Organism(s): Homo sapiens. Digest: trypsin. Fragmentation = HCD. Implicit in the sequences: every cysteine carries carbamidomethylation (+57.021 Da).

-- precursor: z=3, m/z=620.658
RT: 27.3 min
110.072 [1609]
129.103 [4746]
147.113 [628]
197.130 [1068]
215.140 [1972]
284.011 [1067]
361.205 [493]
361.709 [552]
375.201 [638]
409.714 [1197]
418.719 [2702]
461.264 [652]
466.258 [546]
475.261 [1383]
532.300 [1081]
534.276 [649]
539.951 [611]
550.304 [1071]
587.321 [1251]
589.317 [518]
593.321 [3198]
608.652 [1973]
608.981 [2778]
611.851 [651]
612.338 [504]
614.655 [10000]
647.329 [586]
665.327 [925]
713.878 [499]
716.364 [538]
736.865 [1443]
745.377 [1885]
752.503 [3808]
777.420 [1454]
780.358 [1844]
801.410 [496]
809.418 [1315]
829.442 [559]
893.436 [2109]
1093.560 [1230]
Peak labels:
imm. H	110.072
y_1-18	129.103
y_1	147.113
a_2	215.140
b_7-18(2+)	375.201
b_8-18(2+)	418.719
b_9-18(2+)	475.261
b_10-17(2+)	532.300
y_14(3+)	539.951
y_4	550.304
b_11-18(2+)	589.317
b_6-18	612.338
precursor-18(3+)	614.655
y_5	665.327
y_6-64	716.364
y_13-17(2+)	736.865
y_13(2+)	745.377
y_14-64(2+)	777.420
y_6	780.358
y_14(2+)	809.418
y_7-64	829.442
y_7	893.436
y_9	1093.560
Proposed sequence: ELKGTTHSLLDDKM(ox)QK
Probability correct: 99%
Other contenders: none found
Theoretical neutral mass: 1858.9459 Da | Bond coverage: 8 of 15 | Precursor neutral mass: 1858.952 Da